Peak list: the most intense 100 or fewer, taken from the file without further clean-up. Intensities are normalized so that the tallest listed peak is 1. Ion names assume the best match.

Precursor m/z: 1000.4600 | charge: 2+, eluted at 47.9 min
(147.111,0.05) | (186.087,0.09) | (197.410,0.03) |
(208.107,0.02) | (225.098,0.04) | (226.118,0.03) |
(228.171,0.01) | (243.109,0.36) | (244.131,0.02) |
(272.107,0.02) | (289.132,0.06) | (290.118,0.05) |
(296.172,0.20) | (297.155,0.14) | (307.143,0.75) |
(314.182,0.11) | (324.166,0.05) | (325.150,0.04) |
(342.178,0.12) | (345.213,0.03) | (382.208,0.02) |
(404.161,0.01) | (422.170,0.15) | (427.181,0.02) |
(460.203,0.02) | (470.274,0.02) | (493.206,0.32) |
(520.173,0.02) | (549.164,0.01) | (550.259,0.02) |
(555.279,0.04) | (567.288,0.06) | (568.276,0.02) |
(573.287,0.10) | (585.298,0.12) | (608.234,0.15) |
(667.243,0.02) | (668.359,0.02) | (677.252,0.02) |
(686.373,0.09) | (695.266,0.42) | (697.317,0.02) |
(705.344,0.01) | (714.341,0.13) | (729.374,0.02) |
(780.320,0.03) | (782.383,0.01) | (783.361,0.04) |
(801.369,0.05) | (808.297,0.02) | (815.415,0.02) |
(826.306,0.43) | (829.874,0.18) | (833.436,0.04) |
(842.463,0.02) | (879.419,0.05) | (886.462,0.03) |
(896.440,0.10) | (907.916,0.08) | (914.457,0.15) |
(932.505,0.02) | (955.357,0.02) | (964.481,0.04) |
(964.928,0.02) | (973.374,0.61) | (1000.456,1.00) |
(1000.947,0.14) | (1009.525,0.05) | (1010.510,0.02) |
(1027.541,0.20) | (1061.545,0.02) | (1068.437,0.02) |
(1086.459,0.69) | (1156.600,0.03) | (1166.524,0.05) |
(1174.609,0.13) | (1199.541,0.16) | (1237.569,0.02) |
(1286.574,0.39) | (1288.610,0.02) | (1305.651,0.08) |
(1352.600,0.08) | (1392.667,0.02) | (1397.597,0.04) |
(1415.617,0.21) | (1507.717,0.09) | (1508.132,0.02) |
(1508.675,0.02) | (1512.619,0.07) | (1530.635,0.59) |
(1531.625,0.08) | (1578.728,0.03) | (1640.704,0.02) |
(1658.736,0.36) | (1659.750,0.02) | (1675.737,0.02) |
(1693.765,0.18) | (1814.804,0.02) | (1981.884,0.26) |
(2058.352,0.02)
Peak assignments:
  1000.456 precursor++
  307.143 y2
  1086.459 y9
  973.374 y8
  1530.635 y13
  826.306 y7
  695.266 y6
  1286.574 y11
  1658.736 y14
  243.109 b3
  493.206 y4
  1415.617 y12
  1027.541 b10
  829.874 y14++
  1693.765 b16
  1199.541 y10
  914.457 b9
  608.234 y5
  422.170 y3
  714.341 b7
  1174.609 b11
  342.178 b4
  585.298 b6
  314.182 a4
  896.440 b9-H2O
  1507.717 b14
  186.087 b2
  1305.651 b12
  907.916 y16++
  1512.619 y13-H2O
  289.132 y2-H2O
  567.288 b6-H2O
  147.111 y1
  801.369 b8
  324.166 b4-H2O
  1009.525 b10-H2O
  290.118 y2-NH3
  1397.597 y12-H2O
  783.361 b8-H2O
  225.098 b3-H2O
  325.150 b4-NH3
  886.462 a9
  1156.600 b11-H2O
  1659.750 y14 13C
  808.297 y7-H2O
  955.357 y8-H2O
  1010.510 b10-NH3
  568.276 b6-NH3
  697.317 b7-NH3
  470.274 b5
  244.131 internal KD
  677.252 y6-H2O
  460.203 internal KDES
  228.171 internal VK
  404.161 y3-H2O
Putative IDs:
* ANGVKDESILFMSDADC(cam)K - firm
PTMs: carbamidomethylation on C17
Elemental formula: C83H134N22O31S2
Calculated monoisotopic mass: 1998.9027 Da
Cleavages seen: 16 of 17
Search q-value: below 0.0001
Protein: Thioredoxin peroxidase (SMACR_02880, A0A8S8ZX63)
Position in protein: 100-117
Measured neutral mass: 1998.905 Da
Order not fixed by the main ion series: A1-N2

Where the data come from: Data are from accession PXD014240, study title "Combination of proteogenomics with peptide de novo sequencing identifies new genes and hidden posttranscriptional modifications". The sample was prepared from Sordaria macrospora. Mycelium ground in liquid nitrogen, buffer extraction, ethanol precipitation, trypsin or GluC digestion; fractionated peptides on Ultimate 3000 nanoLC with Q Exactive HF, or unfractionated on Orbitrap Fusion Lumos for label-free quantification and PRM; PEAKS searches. Sample conditions: strain: R19027 (wild type); genotype: wild type; genome: PRJNA391581; material: mycelium; time: 7 days; medium: BMM liquid medium; method: trypsin digestion, pH 8. Digestion was done with trypsin.